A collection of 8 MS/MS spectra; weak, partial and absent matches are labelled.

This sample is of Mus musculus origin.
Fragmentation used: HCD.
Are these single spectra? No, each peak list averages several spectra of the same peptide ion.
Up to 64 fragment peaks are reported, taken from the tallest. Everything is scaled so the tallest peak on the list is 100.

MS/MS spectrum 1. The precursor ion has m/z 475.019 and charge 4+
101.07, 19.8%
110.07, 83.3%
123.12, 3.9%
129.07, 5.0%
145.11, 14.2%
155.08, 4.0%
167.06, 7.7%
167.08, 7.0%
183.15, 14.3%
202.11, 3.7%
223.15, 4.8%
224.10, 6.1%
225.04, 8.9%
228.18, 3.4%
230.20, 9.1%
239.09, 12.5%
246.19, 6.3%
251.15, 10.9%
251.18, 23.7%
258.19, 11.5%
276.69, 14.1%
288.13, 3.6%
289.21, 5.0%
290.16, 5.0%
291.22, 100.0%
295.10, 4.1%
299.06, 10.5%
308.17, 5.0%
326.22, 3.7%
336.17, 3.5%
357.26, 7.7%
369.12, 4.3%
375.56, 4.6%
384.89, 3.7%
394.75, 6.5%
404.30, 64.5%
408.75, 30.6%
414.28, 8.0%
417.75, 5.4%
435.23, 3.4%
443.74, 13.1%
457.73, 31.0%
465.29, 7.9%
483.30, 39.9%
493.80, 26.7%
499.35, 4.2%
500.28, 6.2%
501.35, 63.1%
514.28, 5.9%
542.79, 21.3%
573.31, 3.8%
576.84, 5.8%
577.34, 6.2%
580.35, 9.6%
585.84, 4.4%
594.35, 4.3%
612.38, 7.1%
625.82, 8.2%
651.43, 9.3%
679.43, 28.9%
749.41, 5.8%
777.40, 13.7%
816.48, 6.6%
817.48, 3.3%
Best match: (itraq4)-LVGS(ph)PVHLGPSQPLK(itraq4)
Certainty: 99%
Share of listed intensity explained: 76%
Bonds covered: 10 of 14
Protein's organism: Mus musculus
Peak annotations:
ion	m/z
y1	291.22
y2	404.30
y3	501.35
y3^2	251.18
b1	258.19
b2	357.26
b3	414.28
b6	777.40
b7^2	457.73
b8^2	514.28
b9^2	542.79
y4-NH3	612.38
b4-H3PO4	483.30
b5-H3PO4	580.35
b6-H3PO4	679.43
b7-H3PO4	816.48
b7-H3PO4^2	408.75
b8-H3PO4^2	465.29
b9-H3PO4^2	493.80
b11-H3PO4^2	585.84
b11-H2O^2	625.82
a1	230.20
a6	749.41
GP internal	155.08
HL-CO internal	223.15
HL internal	251.15
HLG internal	308.17
imm. Q	101.07
imm. H	110.07
tag ion	145.11
b7-H3PO4+i	817.48

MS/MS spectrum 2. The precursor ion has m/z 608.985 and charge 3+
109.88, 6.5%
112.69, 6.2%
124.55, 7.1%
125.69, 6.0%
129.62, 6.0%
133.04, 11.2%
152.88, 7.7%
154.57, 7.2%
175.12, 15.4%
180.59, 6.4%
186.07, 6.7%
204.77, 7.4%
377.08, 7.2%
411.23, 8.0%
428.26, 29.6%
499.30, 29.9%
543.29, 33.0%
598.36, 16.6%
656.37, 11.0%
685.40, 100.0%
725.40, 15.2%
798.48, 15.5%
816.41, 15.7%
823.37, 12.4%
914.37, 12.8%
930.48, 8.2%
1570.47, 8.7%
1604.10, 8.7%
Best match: (itraq4)-SLS(ph)ELC(cam)LISVAPGVR
Certainty: 70%
Close rivals: (itraq4)-S(ph)LSELC(cam)LISVAPGVR (prob. 30%)
Protein's organism: Mus musculus
Peak annotations (first sequence):
ion	m/z
y1	175.12
y4	428.26
y5	499.30
y6	598.36
y7	685.40
y8	798.48
b6	914.37
y4-NH3	411.23
b4-H3PO4	543.29
b5-H3PO4	656.37
b6-H3PO4	816.41
imm. C(cam)	133.04

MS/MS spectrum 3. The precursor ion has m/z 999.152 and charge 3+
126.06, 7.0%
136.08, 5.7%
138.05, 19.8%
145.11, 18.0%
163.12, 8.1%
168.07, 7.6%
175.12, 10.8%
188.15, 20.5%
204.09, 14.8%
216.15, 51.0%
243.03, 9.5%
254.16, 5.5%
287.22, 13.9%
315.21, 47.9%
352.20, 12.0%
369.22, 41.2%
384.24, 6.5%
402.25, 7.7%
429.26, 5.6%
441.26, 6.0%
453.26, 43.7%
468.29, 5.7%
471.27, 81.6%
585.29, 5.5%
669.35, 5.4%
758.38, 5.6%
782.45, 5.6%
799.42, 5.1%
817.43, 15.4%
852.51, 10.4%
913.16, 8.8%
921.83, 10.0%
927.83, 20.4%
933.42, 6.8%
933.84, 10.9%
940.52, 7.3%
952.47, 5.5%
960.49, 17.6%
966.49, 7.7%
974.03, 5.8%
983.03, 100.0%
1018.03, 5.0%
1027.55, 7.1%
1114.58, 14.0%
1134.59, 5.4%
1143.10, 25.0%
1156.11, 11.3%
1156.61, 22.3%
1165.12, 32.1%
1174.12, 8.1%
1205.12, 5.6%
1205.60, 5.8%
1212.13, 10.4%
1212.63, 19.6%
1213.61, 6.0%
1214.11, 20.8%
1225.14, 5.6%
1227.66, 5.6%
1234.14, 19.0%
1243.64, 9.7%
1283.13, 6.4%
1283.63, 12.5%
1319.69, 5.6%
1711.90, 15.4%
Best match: (itraq4)-AVSS(ph)PPTS(ph)PRPGSAATISSSASNIVPPR
Certainty: 95%
Share of listed intensity explained: 58%
Bonds covered: 14 of 27
Peak annotations:
ion	m/z
y1	175.12
y3	369.22
y4	468.29
y7	782.45
y9	940.52
y10	1027.55
y11	1114.58
y12	1227.66
y18	1711.90
y20^2	983.03
y24^2	1214.11
b1	216.15
b2	315.21
b3	402.25
y2-H2O	254.16
y3-NH3	352.20
y20-H2O^2	974.03
y24-H3PO4^2	1165.12
y24-NH3^2	1205.60
b3-H2O	384.24
b4-H3PO4	471.27
b8-H3PO4	933.42
b11-H3PO4	1283.63
a1	188.15
a2	287.22
parent-H3PO4^3	966.49
tag ion	145.11

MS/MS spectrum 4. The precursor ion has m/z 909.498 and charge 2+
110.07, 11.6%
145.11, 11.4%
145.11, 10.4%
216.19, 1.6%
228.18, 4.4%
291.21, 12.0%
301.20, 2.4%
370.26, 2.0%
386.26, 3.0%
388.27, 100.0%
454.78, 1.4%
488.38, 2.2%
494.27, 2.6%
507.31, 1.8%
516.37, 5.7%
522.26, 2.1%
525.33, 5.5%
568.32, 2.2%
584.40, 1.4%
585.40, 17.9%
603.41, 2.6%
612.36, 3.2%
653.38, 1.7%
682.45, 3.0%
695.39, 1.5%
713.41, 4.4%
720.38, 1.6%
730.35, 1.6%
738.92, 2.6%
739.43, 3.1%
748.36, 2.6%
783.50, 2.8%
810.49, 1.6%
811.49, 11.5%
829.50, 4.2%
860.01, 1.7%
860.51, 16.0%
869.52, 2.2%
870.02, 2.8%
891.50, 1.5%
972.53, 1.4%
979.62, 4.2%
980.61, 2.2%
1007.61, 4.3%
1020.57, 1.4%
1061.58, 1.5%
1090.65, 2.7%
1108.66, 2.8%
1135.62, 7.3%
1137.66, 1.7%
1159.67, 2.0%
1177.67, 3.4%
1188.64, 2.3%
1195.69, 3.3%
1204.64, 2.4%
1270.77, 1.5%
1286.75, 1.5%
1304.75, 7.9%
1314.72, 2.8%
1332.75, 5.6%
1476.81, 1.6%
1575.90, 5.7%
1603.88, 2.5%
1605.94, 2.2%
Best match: (itraq4)-VK(itraq4)S(ph)PEPVTSHPK(itraq4)
Certainty: 99%
Share of listed intensity explained: 71%
Bonds covered: 7 of 11
Protein's organism: Mus musculus
Peak annotations:
ion	m/z
y1	291.21
y2	388.27
y3	525.33
y4	612.36
y5	713.41
y9	1135.62
b2	516.37
y2-H2O	370.26
y3-H2O	507.31
y5-H2O	695.39
y10-H3PO4	1204.64
y11-H3PO4^2	738.92
b3-H3PO4	585.40
b4-H3PO4	682.45
b5-H3PO4	811.49
b7-H3PO4	1007.61
b8-H3PO4	1108.66
b8-H2O	1188.64
b9-H3PO4	1195.69
b10-H3PO4	1332.75
a1	216.19
a2	488.38
parent-H3PO4^2	860.51
PVTSH internal	522.26
imm. H	110.07
tag ion	145.11
y11-H3PO4^2+i	739.43

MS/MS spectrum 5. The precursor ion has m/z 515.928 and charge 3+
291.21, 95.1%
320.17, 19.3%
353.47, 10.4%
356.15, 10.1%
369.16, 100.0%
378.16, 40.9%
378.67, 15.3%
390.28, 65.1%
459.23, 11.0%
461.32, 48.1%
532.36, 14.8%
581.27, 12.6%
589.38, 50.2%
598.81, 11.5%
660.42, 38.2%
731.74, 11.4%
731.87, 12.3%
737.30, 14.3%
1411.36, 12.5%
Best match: (itraq4)-RGS(ph)ETMAGAAVK(itraq4)
Certainty: 90%
Close rivals: (itraq4)-RGSET(ph)MAGAAVK(itraq4) (prob. 10%)
Share of listed intensity explained: 79%
Bonds covered: 7 of 11
Protein's organism: Mus musculus
Peak annotations (first sequence):
ion	m/z
y1	291.21
y2	390.28
y3	461.32
y4	532.36
y5	589.38
y6	660.42
b5^2	378.16
b5-H2O^2	369.16
b5^2+i	378.67

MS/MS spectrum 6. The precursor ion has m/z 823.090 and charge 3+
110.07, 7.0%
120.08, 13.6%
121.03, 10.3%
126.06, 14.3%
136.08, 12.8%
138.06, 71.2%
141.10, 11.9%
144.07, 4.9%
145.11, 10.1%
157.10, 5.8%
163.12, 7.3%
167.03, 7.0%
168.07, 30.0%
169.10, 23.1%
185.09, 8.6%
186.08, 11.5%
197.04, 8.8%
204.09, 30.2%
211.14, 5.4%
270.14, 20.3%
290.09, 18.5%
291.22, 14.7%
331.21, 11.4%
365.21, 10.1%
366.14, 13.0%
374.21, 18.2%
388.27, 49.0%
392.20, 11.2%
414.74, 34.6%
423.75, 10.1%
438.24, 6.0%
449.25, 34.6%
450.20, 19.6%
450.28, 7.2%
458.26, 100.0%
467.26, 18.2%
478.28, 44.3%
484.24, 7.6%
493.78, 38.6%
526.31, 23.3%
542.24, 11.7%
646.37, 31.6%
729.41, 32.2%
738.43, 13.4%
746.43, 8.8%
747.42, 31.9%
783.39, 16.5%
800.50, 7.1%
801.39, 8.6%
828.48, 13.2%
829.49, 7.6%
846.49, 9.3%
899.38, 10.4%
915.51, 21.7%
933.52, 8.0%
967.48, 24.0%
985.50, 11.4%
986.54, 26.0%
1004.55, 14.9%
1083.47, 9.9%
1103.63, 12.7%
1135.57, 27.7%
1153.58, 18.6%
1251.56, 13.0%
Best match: (itraq4)-SVFPATVSAVLPAPSPC(cam)SS(ph)PK(itraq4)
Certainty: 80%
Close rivals: (itraq4)-SVFPATVSAVLPAPSPC(cam)S(ph)SPK(itraq4) (prob. 20%)
Protein's organism: Mus musculus
Peak annotations (first sequence):
ion	m/z
y1	291.22
y2	388.27
y6	899.38
y6^2	450.20
y8	1083.47
y8^2	542.24
y10	1251.56
b2	331.21
b3	478.28
b5	646.37
b6	747.42
b7	846.49
b8	933.52
b9	1004.55
b10	1103.63
y8-H3PO4	985.50
y10-H3PO4	1153.58
b6-H2O	729.41
b7-H2O	828.48
b8-H2O	915.51
b9-H2O	986.54
a3	450.28
PAT internal	270.14
imm. F	120.08
tag ion	145.11
b7-H2O+i	829.49

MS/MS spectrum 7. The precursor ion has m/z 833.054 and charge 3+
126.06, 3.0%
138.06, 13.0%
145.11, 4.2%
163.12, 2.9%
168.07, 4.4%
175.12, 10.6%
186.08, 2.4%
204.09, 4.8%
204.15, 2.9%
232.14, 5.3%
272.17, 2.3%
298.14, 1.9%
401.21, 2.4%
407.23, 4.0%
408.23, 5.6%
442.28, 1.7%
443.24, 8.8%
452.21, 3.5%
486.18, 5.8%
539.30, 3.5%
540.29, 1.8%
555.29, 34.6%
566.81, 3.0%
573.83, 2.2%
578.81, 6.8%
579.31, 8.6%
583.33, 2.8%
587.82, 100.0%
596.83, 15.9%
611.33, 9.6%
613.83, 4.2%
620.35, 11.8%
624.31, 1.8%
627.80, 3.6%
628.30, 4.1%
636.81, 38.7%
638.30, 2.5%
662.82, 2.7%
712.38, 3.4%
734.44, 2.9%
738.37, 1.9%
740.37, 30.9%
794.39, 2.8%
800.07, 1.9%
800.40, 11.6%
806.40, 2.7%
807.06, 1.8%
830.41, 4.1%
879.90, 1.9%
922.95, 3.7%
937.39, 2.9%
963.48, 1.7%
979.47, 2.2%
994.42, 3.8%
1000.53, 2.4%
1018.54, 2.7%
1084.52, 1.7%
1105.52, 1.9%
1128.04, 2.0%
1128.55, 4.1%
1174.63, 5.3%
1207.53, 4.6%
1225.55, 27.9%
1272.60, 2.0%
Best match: (itraq4)-SGPGPAEPGSEDPPLSRS(ph)PGPER
Certainty: 95%
Share of listed intensity explained: 70%
Bonds covered: 9 of 22
Protein's organism: Mus musculus
Peak annotations:
ion	m/z
y1	175.12
y3	401.21
y5	555.29
y11^2	636.81
b1	232.14
b4	443.24
b5	540.29
b6	611.33
b7	740.37
b12	1225.55
y6-H3PO4	624.31
y10-H3PO4^2	539.30
y11-H3PO4	1174.63
y11-H3PO4^2	587.82
y11-H2O^2	627.80
y11-NH3^2	628.30
y16-H3PO4^2	830.41
y22-H3PO4^2	1084.52
b12-H2O	1207.53
b18-H3PO4^2	922.95
a1	204.15
a6	583.33
a7	712.38
parent-H3PO4^3	800.40
PAE internal	298.14
PGPAE internal	452.21
PGSED internal	486.18
tag ion	145.11

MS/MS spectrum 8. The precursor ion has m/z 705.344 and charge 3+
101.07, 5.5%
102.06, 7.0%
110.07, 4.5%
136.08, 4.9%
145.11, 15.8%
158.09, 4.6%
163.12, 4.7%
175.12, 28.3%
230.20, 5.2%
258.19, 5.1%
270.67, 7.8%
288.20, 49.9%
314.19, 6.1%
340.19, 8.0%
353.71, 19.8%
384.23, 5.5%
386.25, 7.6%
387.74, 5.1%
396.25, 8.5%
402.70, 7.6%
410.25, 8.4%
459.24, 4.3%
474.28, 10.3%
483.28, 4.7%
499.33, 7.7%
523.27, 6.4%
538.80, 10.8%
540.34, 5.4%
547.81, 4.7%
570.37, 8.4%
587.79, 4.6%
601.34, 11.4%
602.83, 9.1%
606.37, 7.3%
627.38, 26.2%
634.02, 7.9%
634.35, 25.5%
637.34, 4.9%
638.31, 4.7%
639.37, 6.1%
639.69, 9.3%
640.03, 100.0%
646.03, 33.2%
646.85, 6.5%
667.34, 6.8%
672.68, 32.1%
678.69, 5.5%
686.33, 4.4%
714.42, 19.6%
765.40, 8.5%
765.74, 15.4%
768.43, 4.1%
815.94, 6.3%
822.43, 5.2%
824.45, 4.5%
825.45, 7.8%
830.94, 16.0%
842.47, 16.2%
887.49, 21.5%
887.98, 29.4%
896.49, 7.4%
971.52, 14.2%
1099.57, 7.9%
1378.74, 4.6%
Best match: (itraq4)-LGS(ph)RPS(ph)IQEQSPLELR
Certainty: 99%
Share of listed intensity explained: 40%
Bonds covered: 9 of 15
Protein's organism: Mus musculus
Peak annotations:
ion	m/z
y1	175.12
y2	288.20
y5	627.38
y5^2	314.19
y6	714.42
y7	842.47
y8	971.52
y9	1099.57
b1	258.19
b4	638.31
y1-NH3	158.09
y7-NH3	825.45
y12-H3PO4	1378.74
b3-H3PO4	384.23
b4-H3PO4	540.34
b4-H3PO4^2	270.67
b6-H3PO4^2	402.70
b7-H3PO4^2	459.24
b8-H3PO4^2	523.27
b9-H3PO4^2	587.79
a1	230.20
parent-H3PO4^3	672.68
PLE internal	340.19
imm. Q	101.07
imm. E	102.06
tag ion	145.11